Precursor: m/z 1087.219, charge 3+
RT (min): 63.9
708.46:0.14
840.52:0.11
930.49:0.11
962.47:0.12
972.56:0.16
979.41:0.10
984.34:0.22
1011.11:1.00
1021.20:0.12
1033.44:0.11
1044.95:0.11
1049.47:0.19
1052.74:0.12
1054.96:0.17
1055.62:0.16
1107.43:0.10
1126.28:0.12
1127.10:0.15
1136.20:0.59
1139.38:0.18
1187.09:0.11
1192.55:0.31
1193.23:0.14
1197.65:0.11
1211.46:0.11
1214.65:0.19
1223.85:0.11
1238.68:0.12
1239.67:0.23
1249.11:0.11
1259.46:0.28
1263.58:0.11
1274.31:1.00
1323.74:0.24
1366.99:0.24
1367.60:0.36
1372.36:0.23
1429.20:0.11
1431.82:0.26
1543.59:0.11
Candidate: LGNLESVYIIHPEDVAHLFKFEGSYPER (almost certain, 99%)
Mods: none; Molecular formula: C151H223N37O44; Monoisotopic mass: 3258.6350 Da; Bonds covered: 13 of 27; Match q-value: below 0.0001; Residues whose order the peaks leave open: L1-L4, I10-H11, E13-H17, F19-K20, F21-E22, G23-E27
Peak identities: [(708.46, "y6"), (840.52, "y14++ or b15++"), (962.47, "y16++"), (984.34, "y8"), (1011.11, "y17++"), (1127.10, "y19-H2O++"), (1136.20, "y19++"), (1192.55, "y20++"), (1239.67, "b11"), (1259.46, "y10"), (1274.31, "y21++"), (1323.74, "y22++"), (1367.60, "y23++"), (1372.36, "y11"), (1431.82, "y24++"), (1543.59, "b27++")]

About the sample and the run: The sample comes from Bos taurus. The sample: material: granulosa cells; setting: small antral follicles 3-6 mm; extract: SDS-PAGE 10 bands, in-gel trypsin digest. Cleaved with trypsin. The instrument used was LTQ Orbitrap Velos. Fragment tolerance: 0.5 m/z.